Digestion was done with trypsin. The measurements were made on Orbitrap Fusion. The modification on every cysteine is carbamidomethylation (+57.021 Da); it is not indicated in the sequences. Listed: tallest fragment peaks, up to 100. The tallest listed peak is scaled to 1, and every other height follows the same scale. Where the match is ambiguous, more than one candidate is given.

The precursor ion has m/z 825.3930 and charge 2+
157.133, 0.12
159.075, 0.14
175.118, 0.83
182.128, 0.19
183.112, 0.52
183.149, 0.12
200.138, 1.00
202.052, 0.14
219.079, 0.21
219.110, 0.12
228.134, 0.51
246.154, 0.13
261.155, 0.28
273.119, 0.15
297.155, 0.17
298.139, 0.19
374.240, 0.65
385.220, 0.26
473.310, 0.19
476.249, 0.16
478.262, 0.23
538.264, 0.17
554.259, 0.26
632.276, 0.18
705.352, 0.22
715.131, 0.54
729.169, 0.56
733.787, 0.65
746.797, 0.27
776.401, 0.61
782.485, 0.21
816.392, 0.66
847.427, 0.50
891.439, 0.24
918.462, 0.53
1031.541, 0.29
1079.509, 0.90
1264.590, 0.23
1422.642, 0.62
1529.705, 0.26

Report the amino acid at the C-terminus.
K (lysine).

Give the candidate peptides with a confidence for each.
  QVSANAGMDSTDVLNK - very high

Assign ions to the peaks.
mz,ion
159.075,internal SA
200.138,a2
228.134,b2
261.155,y2
273.119,internal SAN
297.155,b3-18
298.139,b3-17
374.240,y3
473.310,y4
554.259,b6-17
776.401,y7
816.392,prec-18(2+)
891.439,y8
1079.509,y10
1264.590,y12
1422.642,y14

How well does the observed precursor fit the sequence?
-0.7 ppm, based on a calculated m/z of 825.3936.

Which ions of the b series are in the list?
b2.